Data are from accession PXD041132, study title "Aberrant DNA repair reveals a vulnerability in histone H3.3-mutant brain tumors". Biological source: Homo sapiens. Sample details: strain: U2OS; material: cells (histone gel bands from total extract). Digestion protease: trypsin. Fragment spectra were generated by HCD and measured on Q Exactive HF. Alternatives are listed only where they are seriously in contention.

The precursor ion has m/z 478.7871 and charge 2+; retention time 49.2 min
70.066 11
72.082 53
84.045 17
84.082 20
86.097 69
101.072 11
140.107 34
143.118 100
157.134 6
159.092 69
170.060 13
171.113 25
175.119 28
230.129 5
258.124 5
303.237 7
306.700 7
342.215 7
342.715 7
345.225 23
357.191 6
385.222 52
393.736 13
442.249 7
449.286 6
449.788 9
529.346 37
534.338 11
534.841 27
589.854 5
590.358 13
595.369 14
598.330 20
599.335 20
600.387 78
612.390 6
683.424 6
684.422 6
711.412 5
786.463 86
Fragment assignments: 175.119 y1; 345.225 y3; 529.346 y4; 600.387 y5; 786.463 y6; 393.736 y6²⁺; 171.113 b2; 357.191 b3; 385.222 y6-NH3²⁺; 143.118 a2; 230.129 WA-CO internal; 258.124 WA internal; 442.249 WAK(+56.03) internal; 72.082 V immonium; 86.097 L/I immonium; 159.092 W immonium
Assignment: AVWAK(+56.03)GIR - probable
Mods: propionylation on K5 | Elemental formula: C45H73N13O10 | Theoretical neutral mass: 955.5603 Da | Error: -0.7 ppm | Intensity explained: 70% | Cleavages seen: 5 of 7 | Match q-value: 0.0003 | Taxon: Homo sapiens | Observed mass: 955.560 Da